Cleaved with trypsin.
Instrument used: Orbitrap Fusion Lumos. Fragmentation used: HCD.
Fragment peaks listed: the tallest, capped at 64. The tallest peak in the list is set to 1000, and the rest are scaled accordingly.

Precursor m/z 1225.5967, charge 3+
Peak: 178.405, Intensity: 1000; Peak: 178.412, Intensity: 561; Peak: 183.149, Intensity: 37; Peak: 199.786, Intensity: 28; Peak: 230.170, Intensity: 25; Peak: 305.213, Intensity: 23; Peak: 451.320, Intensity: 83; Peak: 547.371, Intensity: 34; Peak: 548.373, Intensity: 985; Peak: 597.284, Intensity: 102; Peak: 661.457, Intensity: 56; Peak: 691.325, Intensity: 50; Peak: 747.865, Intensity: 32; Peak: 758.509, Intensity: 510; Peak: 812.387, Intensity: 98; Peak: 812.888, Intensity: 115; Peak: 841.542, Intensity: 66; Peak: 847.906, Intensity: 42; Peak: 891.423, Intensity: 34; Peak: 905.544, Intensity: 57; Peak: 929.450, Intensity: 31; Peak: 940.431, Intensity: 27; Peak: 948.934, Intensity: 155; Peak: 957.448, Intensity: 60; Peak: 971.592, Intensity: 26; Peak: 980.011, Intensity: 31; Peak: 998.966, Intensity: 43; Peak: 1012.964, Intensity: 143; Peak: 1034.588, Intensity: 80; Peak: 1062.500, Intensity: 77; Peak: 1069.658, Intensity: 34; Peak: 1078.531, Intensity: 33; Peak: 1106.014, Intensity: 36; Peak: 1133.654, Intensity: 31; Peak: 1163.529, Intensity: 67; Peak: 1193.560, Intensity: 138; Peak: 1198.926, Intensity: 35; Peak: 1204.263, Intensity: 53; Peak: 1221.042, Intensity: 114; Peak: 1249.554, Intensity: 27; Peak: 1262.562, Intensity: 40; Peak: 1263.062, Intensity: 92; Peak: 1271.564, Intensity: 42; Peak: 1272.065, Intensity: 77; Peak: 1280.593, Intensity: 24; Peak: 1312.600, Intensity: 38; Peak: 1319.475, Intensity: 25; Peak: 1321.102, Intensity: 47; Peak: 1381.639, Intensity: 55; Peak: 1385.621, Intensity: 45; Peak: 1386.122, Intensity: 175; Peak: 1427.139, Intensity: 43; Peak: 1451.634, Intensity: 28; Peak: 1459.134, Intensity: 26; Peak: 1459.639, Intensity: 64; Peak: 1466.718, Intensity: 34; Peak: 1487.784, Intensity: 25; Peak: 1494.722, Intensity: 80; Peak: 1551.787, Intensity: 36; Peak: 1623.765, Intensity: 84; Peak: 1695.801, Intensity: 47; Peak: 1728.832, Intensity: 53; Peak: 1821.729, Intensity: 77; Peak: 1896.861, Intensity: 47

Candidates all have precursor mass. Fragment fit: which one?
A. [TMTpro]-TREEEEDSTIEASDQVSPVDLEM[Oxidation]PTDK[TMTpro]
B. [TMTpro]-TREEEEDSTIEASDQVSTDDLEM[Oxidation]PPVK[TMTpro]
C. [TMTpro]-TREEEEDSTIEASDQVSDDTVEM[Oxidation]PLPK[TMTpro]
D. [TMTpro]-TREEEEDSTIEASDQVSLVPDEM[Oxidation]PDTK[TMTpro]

C, peptide [TMTpro]-TREEEEDSTIEASDQVSDDTVEM[Oxidation]PLPK[TMTpro]. The number of matched b and y ions is 19 for A, 21 for B, 31 for C and 19 for D.

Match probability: 0.99
Peak assignments: intact tag 305.21; y1 451.32; y2 548.37; b7 2+ 597.28; y3 661.46; b9 2+ 691.33; b10 2+ 747.87; y4 758.51; b11 2+ 812.39; b11 2+ isotope 812.89; y5-CH4SO 841.54; b12 2+ 847.91; b13 2+ 891.42; y5 905.54; b14 2+ 948.93; b15 2+ 1012.96; y6 1034.59; b16 2+ 1062.50; y7-CH4SO 1069.66; b6 1078.53; b17 2+ 1106.01; y7 1133.65; b18 2+ 1163.53; b7 1193.56; parent-CH4SO 3+ 1204.26; b19 2+ 1221.04; b20-NH3 2+ 1263.06; b20 2+ 1271.56; b20 2+ isotope 1272.07; b8 1280.59; b21 2+ 1321.10; b9 1381.64; b22 2+ 1385.62; b23 2+ 1459.13; b23 2+ isotope 1459.64; y11-CH4SO 1487.78; b10 1494.72; y11 1551.79; b11 1623.77; b14 1896.86